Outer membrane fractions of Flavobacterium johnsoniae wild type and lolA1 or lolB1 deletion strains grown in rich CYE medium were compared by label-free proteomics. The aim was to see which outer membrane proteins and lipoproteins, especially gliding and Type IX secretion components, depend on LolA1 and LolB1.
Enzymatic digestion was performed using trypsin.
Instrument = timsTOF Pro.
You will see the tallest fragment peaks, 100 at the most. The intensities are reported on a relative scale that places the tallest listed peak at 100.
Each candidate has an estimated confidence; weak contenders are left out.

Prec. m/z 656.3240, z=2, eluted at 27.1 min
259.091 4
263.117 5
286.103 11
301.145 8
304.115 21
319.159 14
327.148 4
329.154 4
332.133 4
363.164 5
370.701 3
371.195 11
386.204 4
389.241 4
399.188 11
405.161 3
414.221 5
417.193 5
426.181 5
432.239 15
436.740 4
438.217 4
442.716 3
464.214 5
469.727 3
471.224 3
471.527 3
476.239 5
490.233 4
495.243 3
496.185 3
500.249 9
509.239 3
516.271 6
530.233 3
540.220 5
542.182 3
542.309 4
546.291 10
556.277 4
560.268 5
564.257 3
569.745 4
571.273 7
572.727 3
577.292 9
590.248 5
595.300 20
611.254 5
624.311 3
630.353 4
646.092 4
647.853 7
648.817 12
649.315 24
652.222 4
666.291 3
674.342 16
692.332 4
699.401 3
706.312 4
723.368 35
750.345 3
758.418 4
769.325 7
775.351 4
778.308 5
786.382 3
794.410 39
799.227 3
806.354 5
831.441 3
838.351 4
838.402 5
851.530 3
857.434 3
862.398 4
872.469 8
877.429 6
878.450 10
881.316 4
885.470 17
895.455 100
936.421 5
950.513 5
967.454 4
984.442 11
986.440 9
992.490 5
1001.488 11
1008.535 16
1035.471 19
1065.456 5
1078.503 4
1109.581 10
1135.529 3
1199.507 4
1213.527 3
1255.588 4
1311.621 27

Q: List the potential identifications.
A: SDTITAQYLN[Deamidated]GK (95%)

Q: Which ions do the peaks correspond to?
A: 319.159 (y3), 432.239 (y4), 595.300 (y5), 723.368 (y6), 794.410 (y7), 895.455 (y8), 1008.535 (y9), 1109.581 (y10), 304.115 (b3), 417.193 (b4), 877.429 (y8-H2O), 546.291 (y10-H2O^2), 286.103 (b3-H2O), 399.188 (b4-H2O), 571.273 (b6-H2O), 862.398 (b8-H2O), 363.164 (int(AQY)), 464.214 (int(TAQY))

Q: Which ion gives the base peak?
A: That's y8 at m/z 895.455, in other words the last 8 residues (TAQYLNGK), charge 1+.

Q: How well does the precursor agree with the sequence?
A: From the calculated m/z, 656.3250, an error of -1.5 ppm follows.